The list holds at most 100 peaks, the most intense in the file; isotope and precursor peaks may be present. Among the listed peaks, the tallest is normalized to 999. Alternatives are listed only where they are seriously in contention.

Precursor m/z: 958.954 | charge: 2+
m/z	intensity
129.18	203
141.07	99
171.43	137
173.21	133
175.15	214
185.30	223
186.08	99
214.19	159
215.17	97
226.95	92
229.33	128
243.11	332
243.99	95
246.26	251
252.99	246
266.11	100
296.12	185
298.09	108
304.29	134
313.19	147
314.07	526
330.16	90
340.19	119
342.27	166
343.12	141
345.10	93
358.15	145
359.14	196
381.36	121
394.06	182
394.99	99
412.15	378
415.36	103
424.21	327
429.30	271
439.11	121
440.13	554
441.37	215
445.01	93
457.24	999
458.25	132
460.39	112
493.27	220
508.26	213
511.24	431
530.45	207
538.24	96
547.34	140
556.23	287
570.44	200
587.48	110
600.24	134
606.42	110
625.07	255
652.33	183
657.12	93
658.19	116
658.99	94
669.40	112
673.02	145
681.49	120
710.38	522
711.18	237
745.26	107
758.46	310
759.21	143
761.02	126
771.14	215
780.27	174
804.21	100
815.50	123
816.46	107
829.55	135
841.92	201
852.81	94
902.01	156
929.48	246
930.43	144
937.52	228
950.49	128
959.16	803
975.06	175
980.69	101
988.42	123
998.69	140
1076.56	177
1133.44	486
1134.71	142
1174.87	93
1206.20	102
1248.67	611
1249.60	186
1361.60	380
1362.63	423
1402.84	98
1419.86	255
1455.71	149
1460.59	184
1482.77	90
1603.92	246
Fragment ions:
175.15 → y1 +R
304.29 → y2 +E
758.46 → y6
929.48 → y8 +GN
1076.56 → y9 +F
1133.44 → y10 +G
1248.67 → y11 +N(+0.98)
625.07 → y11 2+
1361.60 → y12 +L
681.49 → y12 2+
1460.59 → y13 +V
173.21 → b2 +DG
358.15 → b4 +AN
457.24 → b5 +V
556.23 → b6 +V
669.40 → b7 +L
988.42 → b10 +N(+0.98)GF
340.19 → b4-H2O
439.11 → b5-H2O
440.13 → b5-NH3
538.24 → b6-H2O
652.33 → b7-NH3
1482.77 → b15-H2O
330.16 → a4
429.30 → a5
458.25 → b5 iso1
930.43 → y8 iso1
1249.60 → y11 iso1
Top candidate: DGANVVLN(+0.98)GFGNPEDIER
Certainty: very high, 98%
Molecular formula: C81H125N23O31
Calculated monoisotopic mass: 1915.8912 Da
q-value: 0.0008

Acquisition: The sample material stems from Methylorubrum extorquens PA1. The sample: strain: PA1; material: bacterial cells. The sample was digested using trypsin. Spectra from Orbitrap Fusion, fragmentation method HCD. Fragments were measured at unit resolution, so match them within 0.5 m/z.